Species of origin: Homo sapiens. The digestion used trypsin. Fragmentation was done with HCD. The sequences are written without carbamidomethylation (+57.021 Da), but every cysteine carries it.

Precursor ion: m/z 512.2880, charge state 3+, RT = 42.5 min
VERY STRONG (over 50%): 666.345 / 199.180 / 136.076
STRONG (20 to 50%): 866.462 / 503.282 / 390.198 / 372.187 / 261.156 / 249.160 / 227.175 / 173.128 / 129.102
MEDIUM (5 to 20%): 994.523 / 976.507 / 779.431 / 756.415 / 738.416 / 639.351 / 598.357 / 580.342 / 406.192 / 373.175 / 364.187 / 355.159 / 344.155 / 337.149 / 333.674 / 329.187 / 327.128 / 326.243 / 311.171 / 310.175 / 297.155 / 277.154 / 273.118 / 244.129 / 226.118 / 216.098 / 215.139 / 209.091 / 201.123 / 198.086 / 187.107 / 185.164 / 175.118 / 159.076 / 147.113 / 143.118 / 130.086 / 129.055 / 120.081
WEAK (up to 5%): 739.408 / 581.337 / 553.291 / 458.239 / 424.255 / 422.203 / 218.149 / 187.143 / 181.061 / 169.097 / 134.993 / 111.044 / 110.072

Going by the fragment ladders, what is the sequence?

Converting the precursor at m/z 512.2880 (3+) to neutral mass gives 1533.842 Da.

Beginning at water plus a proton (19.018), read the y ions from the C-terminus:
y1 147.113: +128.095 = K
y2 261.156: +114.043 = N
y3 390.198: +129.042 = E
y4 503.282: +113.084 = L/I
y5 666.345: +163.063 = Y
y6 779.431: +113.086 = L/I
y7 866.462: +87.031 = S
y ion 994.523: +128.061 = a gap, perhaps Q, or A + G
From the final y ion to the full peptide (MH+): 540.33 = a gap (residues unknown)

b ladder as read from the N-terminus, with a proton (1.007) as the base:
b2 227.175: +226.168 = perhaps L/I + L/I
b3 326.243: +99.068 = V
b ion 598.357: +272.114 = a gap (residues unknown)

Given the precursor mass, the b ion at 326.243 and the y ion at 994.523 break bonds that are 215.09 apart: a gap, perhaps N + T, or Q + S
Given the precursor mass, the b ion at 598.357 and the y ion at 994.523 break bonds that are 57.02 apart: G
Given the precursor mass, the b ion at 598.357 and the y ion at 866.462 break bonds that are 71.04 apart: A

From these steps alone: [gap 226.168]V[gap 215.09]GASLYLENK. Mass does not tell L from I, so L stands for either.

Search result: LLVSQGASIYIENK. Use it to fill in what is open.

Gap 226.168 -> LL (226.168)
Gap 215.09 -> SQ (215.091)
Its calculated mass is 1533.840 Da, and the precursor gives 1533.842.

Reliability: 0.99
Matched peaks:
y1-H2O 129.10
y1-NH3 130.09
Imm-Y 136.08
y1 147.11
int AS 159.08
int VS-H2O 169.10
int SI-CO 173.13
int VS 187.11
int SQ-H2O 198.09
a2 199.18
int SI 201.12
int SQ 216.10
b2 227.18
y2-NH3 244.13
int IY-CO 249.16
y2 261.16
int SQG 273.12
int IY 277.15
b3 326.24
y5 2+ 333.67
int SQGA 344.16
int SIY 364.19
y3-H2O 372.19
y3-NH3 373.18
y3 390.20
y4 503.28
b6-H2O 580.34
b6 598.36
y5 666.35
b8-H2O 738.42
y6 779.43
y7 866.46
y9-H2O 976.51
y9 994.52